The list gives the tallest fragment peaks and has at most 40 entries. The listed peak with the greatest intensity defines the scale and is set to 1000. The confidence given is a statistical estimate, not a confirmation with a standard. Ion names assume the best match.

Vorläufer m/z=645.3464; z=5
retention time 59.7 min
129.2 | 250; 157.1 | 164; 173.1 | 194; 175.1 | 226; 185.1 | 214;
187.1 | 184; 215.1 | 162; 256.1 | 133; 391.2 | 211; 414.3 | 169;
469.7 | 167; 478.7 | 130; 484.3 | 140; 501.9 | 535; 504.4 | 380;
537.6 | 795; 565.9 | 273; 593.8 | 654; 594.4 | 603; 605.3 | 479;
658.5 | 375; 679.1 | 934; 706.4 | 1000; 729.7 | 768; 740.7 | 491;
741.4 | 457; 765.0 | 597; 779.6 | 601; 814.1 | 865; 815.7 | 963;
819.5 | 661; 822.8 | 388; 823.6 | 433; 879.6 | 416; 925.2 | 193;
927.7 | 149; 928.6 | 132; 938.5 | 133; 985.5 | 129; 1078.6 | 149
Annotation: [(175.1, "y1"), (185.1, "b2"), (469.7, "b9 2+"), (501.9, "y8 2+"), (537.6, "y9 2+"), (565.9, "b16 3+"), (593.8, "y10 2+"), (679.1, "y12 2+"), (729.7, "y13 2+"), (765.0, "y14 2+"), (815.7, "y15 2+"), (925.2, "b18-H2O 2+ or y26 3+"), (927.7, "y17-H2O 2+"), (938.5, "b9"), (985.5, "y8-NH3")]
Candidate: ALKHMDGGQIDGQEITATAVLAPWPRPPPR (highly likely, 90%)
Mods: none
Molecular formula: C143H228N42O41S
Calculated mass: 3221.6768 Da
Source protein: RNA-binding protein with serine-rich domain 1 (Rnps1, Q99M28)
Organism: Mus musculus
Precursor neutral mass: 3221.696 Da
Order not shown by the fragments: A1-L2, K3-Q9, I10-I15, A19-V20, P23-P29

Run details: The sample derives from Mus musculus. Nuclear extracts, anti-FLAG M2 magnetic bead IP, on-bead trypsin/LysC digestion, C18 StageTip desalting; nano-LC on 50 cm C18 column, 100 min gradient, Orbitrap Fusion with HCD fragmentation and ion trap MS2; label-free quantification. For digestion, trypsin was used. Acquired on Orbitrap Fusion with HCD. Expect fragment mass errors of up to 0.5 m/z.